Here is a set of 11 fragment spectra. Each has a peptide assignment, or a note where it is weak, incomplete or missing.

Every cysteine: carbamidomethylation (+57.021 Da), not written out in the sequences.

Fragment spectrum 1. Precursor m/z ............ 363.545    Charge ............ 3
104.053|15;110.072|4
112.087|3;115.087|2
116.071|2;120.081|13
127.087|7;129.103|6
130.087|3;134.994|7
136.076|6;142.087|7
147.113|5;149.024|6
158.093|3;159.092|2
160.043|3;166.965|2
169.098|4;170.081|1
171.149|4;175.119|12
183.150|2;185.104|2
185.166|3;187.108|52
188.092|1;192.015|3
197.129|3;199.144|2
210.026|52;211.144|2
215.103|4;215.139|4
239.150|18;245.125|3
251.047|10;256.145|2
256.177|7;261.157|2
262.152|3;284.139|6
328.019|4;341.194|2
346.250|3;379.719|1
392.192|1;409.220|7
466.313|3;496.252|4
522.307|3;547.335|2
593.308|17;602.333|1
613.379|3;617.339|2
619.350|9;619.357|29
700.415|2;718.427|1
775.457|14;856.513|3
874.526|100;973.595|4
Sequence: DVVRPIFSR (confidence 99%)
Mods: none
Bond coverage: 8 of 8
Ions assigned:
112.087,immonium R-NH3
120.081,immonium F
158.093,y_1-NH3
171.149,internal VV-CO
175.119,y_1
183.150,internal PI-CO
187.108,a_2
199.144,internal VV
211.144,internal PI
215.103,b_2
245.125,y_2-NH3
256.177,internal VR
262.152,y_2
379.719,y_6-NH3++
392.192,y_3-NH3
409.220,y_3
466.313,internal VRPI
522.307,y_4
602.333,y_5-NH3
619.357,y_5
775.457,y_6
856.513,y_7-H2O
874.526,y_7
973.595,y_8

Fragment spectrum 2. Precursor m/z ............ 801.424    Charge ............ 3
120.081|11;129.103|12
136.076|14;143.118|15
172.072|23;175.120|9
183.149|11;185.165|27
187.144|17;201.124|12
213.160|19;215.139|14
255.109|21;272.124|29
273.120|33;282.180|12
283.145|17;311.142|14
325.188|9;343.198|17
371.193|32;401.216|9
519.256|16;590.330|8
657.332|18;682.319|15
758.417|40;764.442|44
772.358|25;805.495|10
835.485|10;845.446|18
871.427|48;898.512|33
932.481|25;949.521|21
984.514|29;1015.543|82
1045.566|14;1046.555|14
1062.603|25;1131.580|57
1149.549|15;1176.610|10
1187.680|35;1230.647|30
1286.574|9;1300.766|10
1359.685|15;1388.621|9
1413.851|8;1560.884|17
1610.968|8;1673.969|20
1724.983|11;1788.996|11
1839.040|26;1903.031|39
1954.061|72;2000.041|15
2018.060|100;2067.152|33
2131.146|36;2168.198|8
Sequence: VTVISGSSSEVVELPSNAGLTDLK (confidence 60%)
Ions assigned:
129.103,y_1-H2O
201.124,b_2
282.180,b_3-H2O
1015.543,y_10
1046.555,b_11

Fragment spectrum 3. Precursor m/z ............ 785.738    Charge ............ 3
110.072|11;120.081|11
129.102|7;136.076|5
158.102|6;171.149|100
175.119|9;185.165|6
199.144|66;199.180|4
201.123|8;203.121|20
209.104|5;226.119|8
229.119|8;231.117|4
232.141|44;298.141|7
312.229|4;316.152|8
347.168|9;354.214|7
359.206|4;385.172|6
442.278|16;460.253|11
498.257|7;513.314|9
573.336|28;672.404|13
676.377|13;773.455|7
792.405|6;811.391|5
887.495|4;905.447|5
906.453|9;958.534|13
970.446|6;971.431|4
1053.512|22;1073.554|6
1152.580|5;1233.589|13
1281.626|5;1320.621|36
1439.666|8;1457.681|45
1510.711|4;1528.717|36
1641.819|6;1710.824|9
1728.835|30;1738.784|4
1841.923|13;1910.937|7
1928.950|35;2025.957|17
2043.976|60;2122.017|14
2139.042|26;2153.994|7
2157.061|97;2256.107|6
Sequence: VVIDSLSIAHSCDANTVLLDGR (confidence 99%)
Mods: only the fixed ones
Bond coverage: 19 of 21
Ions assigned:
110.072,immonium H
171.149,a_2
175.119,y_1
199.144,b_2
201.123,internal SL
209.104,internal AH
229.119,internal ID
232.141,y_2
298.141,internal IDS-H2O
312.229,b_3
316.152,internal IDS
347.168,y_3
460.253,y_4
573.336,y_5
672.404,y_6
773.455,y_7
887.495,y_8
958.534,y_9
1073.554,y_10
1233.589,y_11
1320.621,y_12
1439.666,y_13-H2O
1457.681,y_13
1510.711,y_14-H2O
1528.717,y_14
1710.824,y_16-H2O
1728.835,y_16
1841.923,y_17
1910.937,y_18-H2O
1928.950,y_18
2025.957,y_19-H2O
2043.976,y_19
2139.042,y_20-H2O
2157.061,y_20

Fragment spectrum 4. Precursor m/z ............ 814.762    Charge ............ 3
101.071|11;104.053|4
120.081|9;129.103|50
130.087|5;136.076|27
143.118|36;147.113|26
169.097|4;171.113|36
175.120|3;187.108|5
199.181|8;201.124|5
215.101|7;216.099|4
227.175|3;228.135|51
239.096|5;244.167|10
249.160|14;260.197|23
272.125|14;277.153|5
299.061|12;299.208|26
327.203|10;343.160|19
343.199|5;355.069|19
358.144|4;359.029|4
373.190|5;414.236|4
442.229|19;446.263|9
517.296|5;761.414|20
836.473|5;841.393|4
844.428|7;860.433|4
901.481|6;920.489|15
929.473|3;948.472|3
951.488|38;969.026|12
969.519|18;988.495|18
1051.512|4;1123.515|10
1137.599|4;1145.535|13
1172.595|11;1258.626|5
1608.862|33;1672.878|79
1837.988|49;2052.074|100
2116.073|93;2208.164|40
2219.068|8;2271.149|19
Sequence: VAGVDVTQPVRPVESM[+15.9949]PFAGELK (confidence 99%)
Mods: oxidation on M16
Bond coverage: 11 of 22
Ions assigned:
101.071,immonium Q
104.053,immonium M
120.081,immonium F
129.103,y_1-H2O
130.087,y_1-NH3
143.118,a_2
147.113,y_1
171.113,b_2
187.108,internal VD-CO
201.124,internal VT
215.101,internal VD
228.135,b_3
260.197,y_2
272.125,internal GVD
299.208,a_4
327.203,b_4
343.160,internal AGVD
373.190,internal PFAG
414.236,a_5
442.229,b_5
446.263,y_4
517.296,y_5
761.414,y_7
951.488,y_17++
1672.878,y_15
1837.988,y_17-CH4SO
2052.074,y_19-CH4SO
2116.073,y_19
2208.164,y_21-CH4SO

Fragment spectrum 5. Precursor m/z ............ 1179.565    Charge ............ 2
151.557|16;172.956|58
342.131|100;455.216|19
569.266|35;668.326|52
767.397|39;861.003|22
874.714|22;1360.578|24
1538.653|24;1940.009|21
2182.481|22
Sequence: NPVEEVVYDGEEPDELLLALD (confidence 60%)
Ions assigned:
342.131,internal EPD
455.216,internal PVEE
569.266,b_5
668.326,b_6
767.397,b_7
1360.578,b_12

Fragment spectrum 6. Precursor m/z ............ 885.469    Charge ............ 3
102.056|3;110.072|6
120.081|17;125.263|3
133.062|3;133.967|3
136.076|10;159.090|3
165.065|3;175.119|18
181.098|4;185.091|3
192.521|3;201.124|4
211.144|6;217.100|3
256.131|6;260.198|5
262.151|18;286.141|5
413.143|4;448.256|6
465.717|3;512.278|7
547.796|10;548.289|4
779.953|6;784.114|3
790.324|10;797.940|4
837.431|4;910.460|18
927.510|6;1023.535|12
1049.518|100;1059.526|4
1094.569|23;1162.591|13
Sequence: VLSHSTVGEIALDGLLPDGEEYVLK (confidence 90%)
Mods: none
Bond coverage: 7 of 24
Ions assigned:
102.056,immonium E
110.072,immonium H
136.076,immonium Y
201.124,internal LS
211.144,internal LP
260.198,y_2
286.141,internal VGE
512.278,b_10++
547.796,b_11++
837.431,y_7
910.460,b_9
1023.535,b_10
1049.518,y_9
1094.569,b_11
1162.591,y_10

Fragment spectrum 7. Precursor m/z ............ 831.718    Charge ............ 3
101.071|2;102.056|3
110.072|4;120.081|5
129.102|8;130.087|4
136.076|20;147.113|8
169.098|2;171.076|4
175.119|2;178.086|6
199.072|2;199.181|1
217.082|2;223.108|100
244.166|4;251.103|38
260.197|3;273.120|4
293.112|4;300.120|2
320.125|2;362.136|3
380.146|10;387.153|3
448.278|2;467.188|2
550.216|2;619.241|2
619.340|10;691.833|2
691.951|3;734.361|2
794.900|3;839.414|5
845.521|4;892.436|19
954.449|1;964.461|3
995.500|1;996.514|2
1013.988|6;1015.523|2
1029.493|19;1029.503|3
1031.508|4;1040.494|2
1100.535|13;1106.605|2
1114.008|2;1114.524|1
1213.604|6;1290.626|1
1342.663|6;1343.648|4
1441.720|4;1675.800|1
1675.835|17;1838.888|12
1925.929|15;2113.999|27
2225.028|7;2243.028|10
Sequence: SYESTSYSFVELAHGTDGNTSLK (confidence 99%)
Mods: none
Bond coverage: 18 of 22
Ions assigned:
102.056,immonium E
110.072,immonium H
120.081,immonium F
129.102,y_1-H2O
130.087,y_1-NH3
136.076,immonium Y
147.113,y_1
199.072,internal ES-H2O
217.082,internal ES
223.108,a_2
251.103,b_2
260.197,y_2
273.120,internal GNT
293.112,internal YE
362.136,b_3-H2O
380.146,b_3
448.278,y_4
550.216,b_5-H2O
619.340,y_6
734.361,y_7
794.900,y_15++
892.436,y_9
954.449,y_18-H2O++
1013.988,y_19++
1029.493,y_10
1100.535,y_11
1213.604,y_12
1342.663,y_13
1441.720,y_14
1675.835,y_16
1838.888,y_17
1925.929,y_18
2113.999,y_20
2225.028,y_21-H2O
2243.028,y_21

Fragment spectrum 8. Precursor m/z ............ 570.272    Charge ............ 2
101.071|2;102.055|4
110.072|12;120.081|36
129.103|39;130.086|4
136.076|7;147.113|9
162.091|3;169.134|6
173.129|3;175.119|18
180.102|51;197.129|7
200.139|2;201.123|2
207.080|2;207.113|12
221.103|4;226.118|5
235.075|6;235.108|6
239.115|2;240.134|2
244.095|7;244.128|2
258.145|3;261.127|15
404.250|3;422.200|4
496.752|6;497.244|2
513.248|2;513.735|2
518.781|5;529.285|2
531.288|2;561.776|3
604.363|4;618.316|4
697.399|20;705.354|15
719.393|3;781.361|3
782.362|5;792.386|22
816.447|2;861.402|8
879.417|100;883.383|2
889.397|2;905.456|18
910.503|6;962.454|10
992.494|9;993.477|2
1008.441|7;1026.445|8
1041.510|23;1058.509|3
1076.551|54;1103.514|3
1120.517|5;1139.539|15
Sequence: IM[+15.9949]SSSSNLER (confidence 99%)
Mods: oxidation on M2
Bond coverage: 7 of 9
Ions assigned:
102.055,immonium E
175.119,y_1
197.129,b_2-CH4SO
261.127,b_2
513.735,y_9++
531.288,y_4
618.316,y_5
705.354,y_6
792.386,y_7
861.402,y_8-H2O
879.417,y_8
962.454,y_9-CH4SO
1008.441,y_9-H2O
1026.445,y_9
1139.539,parent

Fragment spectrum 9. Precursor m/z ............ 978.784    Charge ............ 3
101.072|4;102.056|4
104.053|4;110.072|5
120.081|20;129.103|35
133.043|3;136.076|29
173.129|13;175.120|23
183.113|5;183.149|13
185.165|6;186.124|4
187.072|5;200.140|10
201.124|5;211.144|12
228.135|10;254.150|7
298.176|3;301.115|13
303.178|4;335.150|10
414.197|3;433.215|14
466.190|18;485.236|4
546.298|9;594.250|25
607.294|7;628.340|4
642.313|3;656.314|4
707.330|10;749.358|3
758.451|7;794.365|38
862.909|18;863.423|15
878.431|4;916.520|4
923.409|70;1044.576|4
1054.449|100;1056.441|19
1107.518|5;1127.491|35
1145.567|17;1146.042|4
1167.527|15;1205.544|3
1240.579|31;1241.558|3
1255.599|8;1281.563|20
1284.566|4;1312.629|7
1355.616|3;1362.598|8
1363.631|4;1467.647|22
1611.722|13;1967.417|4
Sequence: GVPLSAFEHCANLAGENIMESIQMCR (confidence 99%)
Mods: only the fixed ones
Bond coverage: 14 of 25
Ions assigned:
101.072,immonium Q
102.056,immonium E
104.053,immonium M
110.072,immonium H
120.081,immonium F
129.103,a_2
133.043,immonium C(cam)
173.129,internal LS-CO
175.120,y_1
183.113,internal LS-H2O
183.149,internal PL-CO
187.072,internal GE
200.140,internal NL-CO
201.124,internal LS
211.144,internal PL
228.135,internal NL
254.150,b_3
298.176,internal PLS
301.115,internal GEN
335.150,y_2
414.197,internal GENI
466.190,y_3
594.250,y_4
707.330,y_5
794.365,y_6
923.409,y_7
1054.449,y_8
1167.527,y_9
1205.544,y_20++
1281.563,y_10
1284.566,y_22++
1467.647,y_12

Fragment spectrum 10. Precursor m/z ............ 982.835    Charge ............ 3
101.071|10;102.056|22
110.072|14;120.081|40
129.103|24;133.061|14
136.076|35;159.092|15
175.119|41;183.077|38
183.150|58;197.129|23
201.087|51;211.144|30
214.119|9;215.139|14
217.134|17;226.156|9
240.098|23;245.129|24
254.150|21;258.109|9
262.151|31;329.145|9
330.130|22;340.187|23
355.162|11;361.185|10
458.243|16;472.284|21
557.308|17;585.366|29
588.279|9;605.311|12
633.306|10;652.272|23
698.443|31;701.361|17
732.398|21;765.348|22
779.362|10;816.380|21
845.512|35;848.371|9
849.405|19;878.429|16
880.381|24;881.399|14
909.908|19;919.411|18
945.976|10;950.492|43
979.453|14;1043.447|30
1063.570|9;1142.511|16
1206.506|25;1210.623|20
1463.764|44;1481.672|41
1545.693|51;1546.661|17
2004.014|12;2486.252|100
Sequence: IKETLIFPFVNVPIEYYDLSM[+15.9949]ENR (confidence 90%)
Mods: oxidation on M21
Bond coverage: 11 of 23
Ions assigned:
102.056,immonium E
120.081,immonium F
136.076,immonium Y
175.119,y_1
340.187,internal PIE
361.185,internal FVN
458.243,internal PFVN
472.284,b_4
557.308,internal PFVNV
585.366,b_5
652.272,y_5
698.443,b_6
701.361,y_6-CH4SO
765.348,y_6
816.380,y_7-CH4SO
845.512,b_7
880.381,y_7
979.453,y_8-CH4SO
1043.447,y_8
1142.511,y_9-CH4SO
1206.506,y_9
1545.693,y_12

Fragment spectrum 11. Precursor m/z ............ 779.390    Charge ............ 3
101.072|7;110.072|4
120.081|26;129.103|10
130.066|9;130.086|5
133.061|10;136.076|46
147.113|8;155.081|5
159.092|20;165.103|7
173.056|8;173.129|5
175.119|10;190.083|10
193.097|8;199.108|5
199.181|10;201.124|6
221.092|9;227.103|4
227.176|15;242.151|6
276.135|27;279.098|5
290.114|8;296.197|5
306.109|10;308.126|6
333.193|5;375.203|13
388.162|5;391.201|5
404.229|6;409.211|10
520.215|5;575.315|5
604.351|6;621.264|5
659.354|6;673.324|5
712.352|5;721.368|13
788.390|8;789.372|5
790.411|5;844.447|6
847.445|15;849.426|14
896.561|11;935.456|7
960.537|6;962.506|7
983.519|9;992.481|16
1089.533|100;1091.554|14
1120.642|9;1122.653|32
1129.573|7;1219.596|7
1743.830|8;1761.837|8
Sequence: FQVISPPDVYTPGFEQENIR (confidence 99%)
Mods: none
Bond coverage: 10 of 19
Ions assigned:
101.072,immonium Q
120.081,immonium F
136.076,immonium Y
155.081,internal PG
173.129,internal IS-CO
175.119,y_1
199.108,internal TP
201.124,internal IS
276.135,b_2
375.203,b_3
409.211,internal PPDV
575.315,b_5
659.354,y_5
673.324,internal PPDVYT
788.390,y_6
935.456,y_7
983.519,b_9
992.481,y_8
1089.533,y_9
1743.830,y_15-H2O
1761.837,y_15

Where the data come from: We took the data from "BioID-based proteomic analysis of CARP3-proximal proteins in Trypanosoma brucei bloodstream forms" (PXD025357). Organism of origin: Trypanosoma brucei. Digestion: trypsin. What were the spectra measured on? Q Exactive. The peak lists were processed by MaxQuant, which moves fragments of known charge to their 1+ m/z.